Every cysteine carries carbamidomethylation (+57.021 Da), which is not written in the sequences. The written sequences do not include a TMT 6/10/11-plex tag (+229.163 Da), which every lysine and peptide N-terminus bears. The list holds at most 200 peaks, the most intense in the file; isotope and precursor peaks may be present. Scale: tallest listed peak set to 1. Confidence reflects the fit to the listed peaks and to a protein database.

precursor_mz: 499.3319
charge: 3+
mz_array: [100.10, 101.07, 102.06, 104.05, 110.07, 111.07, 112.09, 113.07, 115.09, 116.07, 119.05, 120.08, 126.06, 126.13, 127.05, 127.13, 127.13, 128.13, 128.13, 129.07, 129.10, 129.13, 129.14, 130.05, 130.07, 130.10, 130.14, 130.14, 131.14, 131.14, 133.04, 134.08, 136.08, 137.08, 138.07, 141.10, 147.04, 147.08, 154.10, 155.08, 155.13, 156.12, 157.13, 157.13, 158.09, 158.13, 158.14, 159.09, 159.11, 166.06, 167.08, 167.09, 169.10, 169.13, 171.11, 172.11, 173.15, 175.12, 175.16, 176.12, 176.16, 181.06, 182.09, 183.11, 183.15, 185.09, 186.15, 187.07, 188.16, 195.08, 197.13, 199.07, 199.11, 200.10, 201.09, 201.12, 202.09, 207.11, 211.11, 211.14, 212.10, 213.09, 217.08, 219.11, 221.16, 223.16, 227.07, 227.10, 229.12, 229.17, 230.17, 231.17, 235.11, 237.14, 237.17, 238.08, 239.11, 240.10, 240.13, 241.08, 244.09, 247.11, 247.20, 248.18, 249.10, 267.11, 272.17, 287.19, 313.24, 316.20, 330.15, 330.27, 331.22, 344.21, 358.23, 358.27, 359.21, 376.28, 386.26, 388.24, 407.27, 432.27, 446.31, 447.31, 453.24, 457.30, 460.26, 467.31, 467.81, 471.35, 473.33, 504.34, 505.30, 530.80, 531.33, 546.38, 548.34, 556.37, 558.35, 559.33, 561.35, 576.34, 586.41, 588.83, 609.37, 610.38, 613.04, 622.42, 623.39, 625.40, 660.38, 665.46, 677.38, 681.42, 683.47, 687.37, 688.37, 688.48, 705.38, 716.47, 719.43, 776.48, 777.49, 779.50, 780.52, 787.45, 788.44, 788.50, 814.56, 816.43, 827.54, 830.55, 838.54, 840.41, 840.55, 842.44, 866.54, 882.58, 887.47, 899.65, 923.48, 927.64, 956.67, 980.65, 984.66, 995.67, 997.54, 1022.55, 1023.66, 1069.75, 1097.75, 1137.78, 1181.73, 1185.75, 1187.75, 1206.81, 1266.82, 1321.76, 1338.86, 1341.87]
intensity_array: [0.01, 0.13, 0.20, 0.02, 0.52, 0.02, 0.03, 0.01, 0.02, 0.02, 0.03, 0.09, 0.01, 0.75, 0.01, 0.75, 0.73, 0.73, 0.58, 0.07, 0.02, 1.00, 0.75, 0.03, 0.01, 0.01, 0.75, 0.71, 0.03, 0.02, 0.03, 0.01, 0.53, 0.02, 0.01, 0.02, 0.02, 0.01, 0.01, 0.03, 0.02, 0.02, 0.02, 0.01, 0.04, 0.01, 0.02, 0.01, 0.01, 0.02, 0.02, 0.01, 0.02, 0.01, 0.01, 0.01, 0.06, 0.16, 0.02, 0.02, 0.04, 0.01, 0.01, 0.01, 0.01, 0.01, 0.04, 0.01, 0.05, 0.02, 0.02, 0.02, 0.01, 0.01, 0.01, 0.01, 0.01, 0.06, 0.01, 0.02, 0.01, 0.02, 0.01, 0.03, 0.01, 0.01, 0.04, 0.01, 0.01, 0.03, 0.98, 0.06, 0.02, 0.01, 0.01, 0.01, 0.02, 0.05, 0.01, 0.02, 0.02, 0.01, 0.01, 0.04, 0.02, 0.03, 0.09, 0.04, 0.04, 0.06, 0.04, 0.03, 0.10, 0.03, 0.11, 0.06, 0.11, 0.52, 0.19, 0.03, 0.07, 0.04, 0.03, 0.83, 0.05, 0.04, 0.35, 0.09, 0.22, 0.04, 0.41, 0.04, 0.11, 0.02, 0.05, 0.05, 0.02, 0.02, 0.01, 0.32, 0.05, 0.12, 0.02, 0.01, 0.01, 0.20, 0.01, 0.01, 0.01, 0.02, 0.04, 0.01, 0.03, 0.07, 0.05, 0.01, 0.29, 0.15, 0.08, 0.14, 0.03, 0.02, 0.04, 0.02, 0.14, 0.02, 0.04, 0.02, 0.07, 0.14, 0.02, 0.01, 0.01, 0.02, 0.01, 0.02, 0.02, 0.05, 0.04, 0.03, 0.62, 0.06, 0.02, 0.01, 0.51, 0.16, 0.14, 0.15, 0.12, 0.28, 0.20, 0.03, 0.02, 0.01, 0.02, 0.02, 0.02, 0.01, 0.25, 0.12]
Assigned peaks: 376.28 is y1, 473.33 is y2, 237.17 is y2++, 586.41 is y3, 683.47 is y4, 780.52 is y5, 1137.78 is y6, 359.21 is b1, 716.47 is b2, 407.27 is b3++, 1023.66 is b5, 358.27 is y1-H2O, 665.46 is y4-H2O, 331.22 is a1, 688.48 is a2, 995.67 is a5, 102.06 is E immonium, 230.17 is cleaved tag, 126.13 is reporter, 127.13 is reporter, 127.13 is reporter, 128.13 is reporter, 128.13 is reporter, 129.13 is reporter, 129.14 is reporter, 130.14 is reporter, 130.14 is reporter, 131.14 is reporter, 131.14 is reporter, 231.17 is cleaved tag M+1
Plausible peptides:
- EKPPLPK (secure)
Error: -0.2 ppm
Intensity explained: 50%
Bonds covered: 6 of 6
From protein: Protein NPAT (NPAT, Q14207)
Location: 1120-1126
Taxon: Homo sapiens
Order not fixed by the main ion series: none

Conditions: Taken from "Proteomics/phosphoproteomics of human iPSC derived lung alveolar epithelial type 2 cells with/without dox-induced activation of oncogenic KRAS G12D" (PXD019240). The specimen is from Homo sapiens. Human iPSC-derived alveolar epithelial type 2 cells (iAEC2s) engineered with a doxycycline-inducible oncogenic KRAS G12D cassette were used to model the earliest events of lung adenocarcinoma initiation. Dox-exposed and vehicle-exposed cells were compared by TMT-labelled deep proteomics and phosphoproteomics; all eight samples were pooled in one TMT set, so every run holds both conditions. Experimental condition: strain: iPSC line with NKX2-1 GFP and SFTPC tdTomato reporters; material: iPSC-derived alveolar epithelial type 2 cells; genotype: doxycycline-inducible KRAS G12D in AAVS1; extract: whole proteome; tmt mix: doxycycline vs vehicle. Proteins were digested with trypsin. The instrument was Q Exactive HF-X. Fragments with a clear isotope pattern were recalculated as singly charged ions.